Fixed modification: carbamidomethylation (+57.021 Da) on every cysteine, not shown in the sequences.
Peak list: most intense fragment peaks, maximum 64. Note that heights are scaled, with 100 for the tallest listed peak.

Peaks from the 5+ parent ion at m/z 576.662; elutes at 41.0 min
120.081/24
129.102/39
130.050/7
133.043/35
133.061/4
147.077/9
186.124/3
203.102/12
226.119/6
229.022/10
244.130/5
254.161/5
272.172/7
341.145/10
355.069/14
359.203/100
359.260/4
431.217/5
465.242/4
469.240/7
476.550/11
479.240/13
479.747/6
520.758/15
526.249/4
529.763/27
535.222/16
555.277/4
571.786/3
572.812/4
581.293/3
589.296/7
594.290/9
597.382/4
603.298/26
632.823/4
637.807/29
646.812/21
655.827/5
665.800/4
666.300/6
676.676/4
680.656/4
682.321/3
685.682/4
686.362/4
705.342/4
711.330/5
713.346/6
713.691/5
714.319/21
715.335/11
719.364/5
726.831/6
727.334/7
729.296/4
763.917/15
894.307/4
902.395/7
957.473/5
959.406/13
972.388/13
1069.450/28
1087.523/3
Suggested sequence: KRCHEFVTFSCPGADKGPDTDDPRS
Posterior probability: 0.90
Mods: only the fixed ones | Calculated monoisotopic mass: 2878.2763 Da | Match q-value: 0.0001 | Protein's organism: Homo sapiens
Fragment annotation:
m/z 359.203: y3
m/z 133.043: imm(C(cam))
m/z 637.807: b10-18^2+
m/z 529.763: b8^2+
m/z 603.298: b9^2+
m/z 120.081: imm(F)
m/z 714.319: y14^2+
m/z 646.812: b10^2+
m/z 520.758: b8-18^2+
m/z 479.240: b7^2+
m/z 959.406: y9
m/z 476.550: y14^3+
m/z 341.145: internal PGAD
m/z 594.290: b9-18^2+
m/z 469.240: internal PGADK
m/z 727.334: b11^2+ iso1
m/z 902.395: y8
m/z 726.831: b11^2+
m/z 666.300: y13^2+ iso1
m/z 226.119: internal PGA
m/z 254.161: internal PR
m/z 711.330: b5
m/z 957.473: b7
m/z 244.130: internal DK
m/z 665.800: y13^2+
m/z 186.124: internal KG

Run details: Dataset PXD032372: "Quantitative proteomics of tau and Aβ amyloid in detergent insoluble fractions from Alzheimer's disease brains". The analysed material came from Homo sapiens. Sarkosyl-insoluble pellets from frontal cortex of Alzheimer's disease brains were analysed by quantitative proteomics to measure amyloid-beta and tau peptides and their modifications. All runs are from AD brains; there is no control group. The sample: material: frontal cortex; clinical group: Alzheimer's disease. The digesting enzyme was Lys-N. Fragmentation: HCD; instrument: Orbitrap Eclipse.